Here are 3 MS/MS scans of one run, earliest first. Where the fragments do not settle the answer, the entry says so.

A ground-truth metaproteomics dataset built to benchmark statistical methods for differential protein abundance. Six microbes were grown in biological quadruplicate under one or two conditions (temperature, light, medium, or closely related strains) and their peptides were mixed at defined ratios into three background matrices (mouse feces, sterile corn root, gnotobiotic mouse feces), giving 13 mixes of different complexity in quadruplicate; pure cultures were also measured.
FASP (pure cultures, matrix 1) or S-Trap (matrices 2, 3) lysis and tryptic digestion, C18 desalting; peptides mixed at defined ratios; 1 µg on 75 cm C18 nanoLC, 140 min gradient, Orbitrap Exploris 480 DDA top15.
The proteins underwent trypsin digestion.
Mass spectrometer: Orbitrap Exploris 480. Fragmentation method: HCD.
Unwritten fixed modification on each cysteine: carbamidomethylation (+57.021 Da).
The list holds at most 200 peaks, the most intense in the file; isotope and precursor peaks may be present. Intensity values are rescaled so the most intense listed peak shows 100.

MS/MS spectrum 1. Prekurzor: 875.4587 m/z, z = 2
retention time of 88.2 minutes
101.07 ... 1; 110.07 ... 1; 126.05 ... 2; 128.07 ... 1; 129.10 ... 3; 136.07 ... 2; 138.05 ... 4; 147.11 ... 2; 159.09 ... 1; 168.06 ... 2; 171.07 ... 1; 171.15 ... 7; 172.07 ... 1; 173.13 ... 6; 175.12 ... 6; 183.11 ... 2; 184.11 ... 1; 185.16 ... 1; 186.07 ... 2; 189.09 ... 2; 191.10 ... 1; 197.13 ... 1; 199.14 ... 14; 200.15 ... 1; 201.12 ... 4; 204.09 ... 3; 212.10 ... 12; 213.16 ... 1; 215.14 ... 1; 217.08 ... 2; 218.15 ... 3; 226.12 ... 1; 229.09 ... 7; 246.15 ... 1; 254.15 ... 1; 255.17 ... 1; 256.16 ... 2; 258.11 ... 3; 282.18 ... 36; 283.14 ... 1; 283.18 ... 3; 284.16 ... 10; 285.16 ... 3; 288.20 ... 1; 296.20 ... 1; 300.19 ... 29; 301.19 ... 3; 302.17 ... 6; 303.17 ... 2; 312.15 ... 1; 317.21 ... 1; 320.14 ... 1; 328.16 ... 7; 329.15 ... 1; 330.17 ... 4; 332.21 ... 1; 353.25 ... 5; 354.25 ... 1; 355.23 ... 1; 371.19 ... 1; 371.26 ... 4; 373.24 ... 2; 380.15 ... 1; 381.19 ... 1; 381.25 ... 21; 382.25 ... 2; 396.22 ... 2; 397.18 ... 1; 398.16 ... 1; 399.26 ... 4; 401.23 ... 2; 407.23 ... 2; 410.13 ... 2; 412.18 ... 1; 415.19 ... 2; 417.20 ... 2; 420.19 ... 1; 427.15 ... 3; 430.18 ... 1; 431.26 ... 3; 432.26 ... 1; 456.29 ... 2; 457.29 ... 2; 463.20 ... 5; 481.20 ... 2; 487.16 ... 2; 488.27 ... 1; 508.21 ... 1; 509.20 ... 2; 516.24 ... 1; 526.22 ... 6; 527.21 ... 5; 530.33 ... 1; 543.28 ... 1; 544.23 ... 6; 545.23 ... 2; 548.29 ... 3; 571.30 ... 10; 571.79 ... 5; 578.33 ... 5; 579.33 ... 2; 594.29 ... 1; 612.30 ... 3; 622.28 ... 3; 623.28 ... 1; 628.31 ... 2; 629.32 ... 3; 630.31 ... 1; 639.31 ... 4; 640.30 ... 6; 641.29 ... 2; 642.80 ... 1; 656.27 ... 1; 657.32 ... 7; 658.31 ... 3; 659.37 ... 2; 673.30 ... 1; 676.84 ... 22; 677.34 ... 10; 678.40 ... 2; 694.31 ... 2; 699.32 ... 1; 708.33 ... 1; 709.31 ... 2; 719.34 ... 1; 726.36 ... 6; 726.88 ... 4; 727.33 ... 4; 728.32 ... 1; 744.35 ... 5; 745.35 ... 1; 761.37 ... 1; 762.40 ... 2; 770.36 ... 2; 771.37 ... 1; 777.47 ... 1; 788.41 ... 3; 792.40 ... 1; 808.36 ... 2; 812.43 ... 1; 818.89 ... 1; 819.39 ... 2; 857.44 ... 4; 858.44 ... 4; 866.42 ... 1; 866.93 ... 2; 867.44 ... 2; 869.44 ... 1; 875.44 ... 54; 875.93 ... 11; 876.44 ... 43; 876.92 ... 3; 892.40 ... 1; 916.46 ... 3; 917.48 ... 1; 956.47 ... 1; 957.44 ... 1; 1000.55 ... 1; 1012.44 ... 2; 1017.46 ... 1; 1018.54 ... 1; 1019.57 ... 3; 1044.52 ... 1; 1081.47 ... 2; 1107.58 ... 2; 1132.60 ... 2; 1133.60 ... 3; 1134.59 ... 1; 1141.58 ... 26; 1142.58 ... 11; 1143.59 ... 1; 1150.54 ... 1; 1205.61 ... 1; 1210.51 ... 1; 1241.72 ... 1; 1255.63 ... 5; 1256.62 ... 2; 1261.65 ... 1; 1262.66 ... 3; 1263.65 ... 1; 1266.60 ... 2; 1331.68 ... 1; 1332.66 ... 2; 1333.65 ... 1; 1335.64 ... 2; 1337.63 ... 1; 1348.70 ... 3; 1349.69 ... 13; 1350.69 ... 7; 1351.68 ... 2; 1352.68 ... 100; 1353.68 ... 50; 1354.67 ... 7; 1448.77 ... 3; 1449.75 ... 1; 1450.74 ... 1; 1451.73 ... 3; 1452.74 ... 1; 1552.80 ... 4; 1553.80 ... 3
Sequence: STLVSENN(deam)QVVFNVAK
P(correct): 75%
Next best: STLVSEN(deam)NQVVFNVAK (10%); STLVSENNQ(deam)VVFNVAK (10%)
Positional isomers that this scan does not fully resolve.
From protein: Large ribosomal subunit protein uL23 (rplW, Q1MID9)
Fragment assignments (top candidate):
147.11  y1
218.15  y2
317.21  y3
431.26  y4
578.33  y5
1019.57  y9
1133.60  y10
1349.69  y12
189.09  b2
302.17  b3
401.23  b4
488.27  b5
129.10  y1-H2O
201.12  y2-NH3
300.19  y3-NH3
1331.68  y12-H2O
1332.66  y12-NH3
171.07  b2-H2O
284.16  b3-H2O
866.93  prec-NH3^2+
101.07  imm. Q
285.16  b3-H2O 13C
301.19  y3-NH3 13C
303.17  b3 13C
1350.69  y12 13C
1351.68  y12 13C2

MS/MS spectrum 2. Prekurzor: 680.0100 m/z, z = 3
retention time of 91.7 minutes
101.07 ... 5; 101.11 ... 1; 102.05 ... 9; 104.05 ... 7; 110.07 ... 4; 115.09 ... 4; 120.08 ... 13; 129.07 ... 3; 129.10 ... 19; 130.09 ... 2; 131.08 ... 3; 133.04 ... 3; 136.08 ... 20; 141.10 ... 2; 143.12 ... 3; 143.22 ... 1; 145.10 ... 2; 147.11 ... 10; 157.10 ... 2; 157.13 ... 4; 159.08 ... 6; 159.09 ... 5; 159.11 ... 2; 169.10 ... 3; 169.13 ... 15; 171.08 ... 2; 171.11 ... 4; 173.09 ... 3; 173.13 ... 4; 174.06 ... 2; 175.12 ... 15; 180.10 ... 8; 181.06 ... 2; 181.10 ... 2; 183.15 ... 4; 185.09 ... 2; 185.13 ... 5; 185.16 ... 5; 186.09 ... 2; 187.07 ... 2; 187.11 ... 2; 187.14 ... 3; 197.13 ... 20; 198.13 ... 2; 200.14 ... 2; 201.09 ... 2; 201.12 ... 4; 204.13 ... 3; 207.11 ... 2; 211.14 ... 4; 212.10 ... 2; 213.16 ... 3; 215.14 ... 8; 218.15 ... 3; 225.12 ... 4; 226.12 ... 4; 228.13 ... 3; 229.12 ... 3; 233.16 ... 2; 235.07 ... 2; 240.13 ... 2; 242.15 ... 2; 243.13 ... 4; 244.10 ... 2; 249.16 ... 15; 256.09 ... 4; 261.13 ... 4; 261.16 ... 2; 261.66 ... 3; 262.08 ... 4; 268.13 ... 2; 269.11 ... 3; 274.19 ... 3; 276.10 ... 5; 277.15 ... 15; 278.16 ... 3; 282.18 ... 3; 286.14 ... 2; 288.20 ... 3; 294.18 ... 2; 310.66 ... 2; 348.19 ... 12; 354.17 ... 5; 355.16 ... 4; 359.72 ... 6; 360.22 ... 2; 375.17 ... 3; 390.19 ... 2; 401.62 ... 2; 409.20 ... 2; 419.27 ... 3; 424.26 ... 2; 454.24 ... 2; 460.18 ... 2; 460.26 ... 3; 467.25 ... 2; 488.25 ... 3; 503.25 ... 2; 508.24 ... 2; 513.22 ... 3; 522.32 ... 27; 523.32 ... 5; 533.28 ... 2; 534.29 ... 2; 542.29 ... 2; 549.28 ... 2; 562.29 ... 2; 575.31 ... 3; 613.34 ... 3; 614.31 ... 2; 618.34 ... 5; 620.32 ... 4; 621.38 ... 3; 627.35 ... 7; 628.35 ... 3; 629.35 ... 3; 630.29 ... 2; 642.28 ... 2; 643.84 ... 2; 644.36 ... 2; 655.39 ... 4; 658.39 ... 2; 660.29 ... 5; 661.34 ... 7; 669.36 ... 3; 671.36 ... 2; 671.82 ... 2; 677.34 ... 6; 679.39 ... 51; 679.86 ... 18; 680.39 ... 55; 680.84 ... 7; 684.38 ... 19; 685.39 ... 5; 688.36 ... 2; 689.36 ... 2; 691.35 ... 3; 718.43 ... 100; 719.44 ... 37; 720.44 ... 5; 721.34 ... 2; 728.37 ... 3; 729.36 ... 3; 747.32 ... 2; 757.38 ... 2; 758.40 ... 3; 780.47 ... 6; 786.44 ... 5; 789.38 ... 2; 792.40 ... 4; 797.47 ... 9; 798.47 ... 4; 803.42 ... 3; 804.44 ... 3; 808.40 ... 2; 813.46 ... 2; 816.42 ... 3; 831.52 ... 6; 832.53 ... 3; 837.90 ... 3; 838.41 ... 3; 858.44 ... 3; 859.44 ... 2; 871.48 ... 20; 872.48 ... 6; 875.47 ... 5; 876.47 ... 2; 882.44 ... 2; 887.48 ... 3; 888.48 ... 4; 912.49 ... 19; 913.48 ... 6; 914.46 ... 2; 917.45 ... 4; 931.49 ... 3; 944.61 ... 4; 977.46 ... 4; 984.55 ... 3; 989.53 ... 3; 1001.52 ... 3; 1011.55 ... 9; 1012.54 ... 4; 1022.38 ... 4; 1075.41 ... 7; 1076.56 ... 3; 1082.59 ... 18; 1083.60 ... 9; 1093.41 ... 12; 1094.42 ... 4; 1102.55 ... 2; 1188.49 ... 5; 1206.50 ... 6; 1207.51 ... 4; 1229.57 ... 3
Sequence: ASDGTVESCDALIPVPLHR at M+1
P(correct): 99%
Next best: none
Formula: C86H141N25O30S
Intensity explained: 27%
Fragment assignments:
175.12  y1
522.32  y4
261.66  y4^2+
621.38  y5
718.43  y6
359.72  y6^2+
831.52  y7
944.61  y8
803.42  y14^2+
159.08  b2
660.29  b7
747.32  b8
1022.38  b10
1093.41  b11
1206.50  b12
256.09  b3-H2O
513.22  b6-H2O
642.28  b7-H2O
1075.41  b11-H2O
1188.49  b12-H2O
131.08  a2
294.18  int(PVP)
460.18  int(CDAL)
102.05  imm. E
110.07  imm. H
133.04  imm. C(cam)
360.22  y6^2+ 13C
523.32  y4 13C
719.44  y6 13C
720.44  y6 13C2
832.53  y7 13C
1094.42  b11 13C

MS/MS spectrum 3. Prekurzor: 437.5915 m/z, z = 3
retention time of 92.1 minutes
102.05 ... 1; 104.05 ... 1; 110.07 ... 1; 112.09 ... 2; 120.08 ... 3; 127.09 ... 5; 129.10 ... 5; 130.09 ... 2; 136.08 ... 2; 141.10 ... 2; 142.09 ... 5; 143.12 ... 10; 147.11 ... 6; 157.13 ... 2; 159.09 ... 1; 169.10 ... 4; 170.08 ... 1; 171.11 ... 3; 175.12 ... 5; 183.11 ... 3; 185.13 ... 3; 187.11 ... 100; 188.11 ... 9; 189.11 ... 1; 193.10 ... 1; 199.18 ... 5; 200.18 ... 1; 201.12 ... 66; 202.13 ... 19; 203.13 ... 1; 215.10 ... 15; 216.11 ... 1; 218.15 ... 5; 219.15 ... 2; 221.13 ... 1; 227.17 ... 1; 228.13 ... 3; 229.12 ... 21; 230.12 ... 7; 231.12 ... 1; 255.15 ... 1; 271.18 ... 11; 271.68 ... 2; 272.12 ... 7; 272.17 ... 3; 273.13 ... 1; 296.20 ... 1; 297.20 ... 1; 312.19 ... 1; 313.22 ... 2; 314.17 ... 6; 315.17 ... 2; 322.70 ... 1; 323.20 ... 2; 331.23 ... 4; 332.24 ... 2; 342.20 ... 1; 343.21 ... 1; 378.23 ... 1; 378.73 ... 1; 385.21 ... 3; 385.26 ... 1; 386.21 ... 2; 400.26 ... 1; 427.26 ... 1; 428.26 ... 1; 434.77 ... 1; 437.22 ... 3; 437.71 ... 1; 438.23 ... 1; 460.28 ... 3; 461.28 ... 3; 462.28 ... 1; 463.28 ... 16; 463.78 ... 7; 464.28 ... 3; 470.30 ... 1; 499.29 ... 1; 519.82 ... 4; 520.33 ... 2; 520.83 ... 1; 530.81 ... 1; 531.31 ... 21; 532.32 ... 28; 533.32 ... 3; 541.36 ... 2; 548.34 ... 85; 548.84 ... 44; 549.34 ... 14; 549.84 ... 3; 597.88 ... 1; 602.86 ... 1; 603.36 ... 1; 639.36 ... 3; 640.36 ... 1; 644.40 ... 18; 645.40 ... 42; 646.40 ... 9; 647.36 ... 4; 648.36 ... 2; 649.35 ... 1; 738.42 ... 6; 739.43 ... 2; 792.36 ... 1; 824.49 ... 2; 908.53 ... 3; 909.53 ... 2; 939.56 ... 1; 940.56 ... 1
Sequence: DVGLGIVDRLPR at M+1
P(correct): 99%
Next best: none
Formula: C57H100N18O17
Intensity explained: 51%
Fragment assignments:
175.12  y1
272.17  y2
385.26  y3
541.36  y4
271.18  y4^2+
378.23  y6^2+
434.77  y7^2+
463.28  y8^2+
519.82  y9^2+
548.34  y10^2+
597.88  y11^2+
215.10  b2
272.12  b3
385.21  b4
255.15  y2-NH3
639.36  y5-NH3
738.42  y6-NH3
908.53  y8-NH3
187.11  a2
143.12  int(GL-CO)
171.11  int(GL)
228.13  int(GLG)
112.09  imm. R-NH3
188.11  a2 13C
189.11  a2 13C2
216.11  b2 13C
271.68  y4^2+ 13C
273.13  b3 13C
378.73  y6^2+ 13C
463.78  y8^2+ 13C
464.28  y8^2+ 13C2
520.33  y9^2+ 13C
520.83  y9^2+ 13C2
548.84  y10^2+ 13C
549.34  y10^2+ 13C2
549.84  y10^2+ 13C3
640.36  y5-NH3 13C
739.43  y6-NH3 13C
909.53  y8-NH3 13C